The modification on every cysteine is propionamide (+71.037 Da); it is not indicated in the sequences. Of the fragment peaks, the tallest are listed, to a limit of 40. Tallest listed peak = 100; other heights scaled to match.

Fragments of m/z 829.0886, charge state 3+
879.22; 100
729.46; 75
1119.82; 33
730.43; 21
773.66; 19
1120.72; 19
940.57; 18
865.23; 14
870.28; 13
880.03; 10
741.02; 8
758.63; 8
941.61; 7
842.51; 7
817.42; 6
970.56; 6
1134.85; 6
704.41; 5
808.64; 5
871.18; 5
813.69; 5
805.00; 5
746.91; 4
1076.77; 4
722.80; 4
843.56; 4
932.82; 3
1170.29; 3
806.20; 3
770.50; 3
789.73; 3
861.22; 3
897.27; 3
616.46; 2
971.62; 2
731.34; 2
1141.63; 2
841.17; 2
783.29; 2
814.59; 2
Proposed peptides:
* GIDTTKNPIPFEMAQIPGPEMAK (85%)
* anything else (15%)
Elemental formula: C110H177N27O34S2 | Calculated monoisotopic mass: 2484.2393 Da | Explained intensity: 59% | Bonds covered: 6 of 22 | Observed mass: 2484.244 Da | Order not fixed by the main ion series: G1-K6, N7-I9, P10-A14, P17-A22
Assigned peaks: 616.46 is b6 | 729.46 is y7 | 758.63 is b14^2+ | 773.66 is y14^2+ | 842.51 is y8 | 843.56 is y8 isotope | 870.28 is b16-H2O^2+ or y16-NH3^2+ | 879.22 is b16^2+ | 940.57 is b9 | 941.61 is b9 isotope | 970.56 is y9 | 971.62 is y9 isotope | 1170.29 is b22^2+

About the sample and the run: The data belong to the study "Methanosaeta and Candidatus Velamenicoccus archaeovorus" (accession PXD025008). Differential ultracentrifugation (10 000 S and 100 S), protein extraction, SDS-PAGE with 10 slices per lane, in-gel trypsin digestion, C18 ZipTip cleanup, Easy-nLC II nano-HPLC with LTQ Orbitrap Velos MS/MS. The protease used was trypsin. Mass spectrometer: LTQ Orbitrap Velos. Fragmentation method: CID. Fragment masses are of low resolution, good to about 0.5 m/z.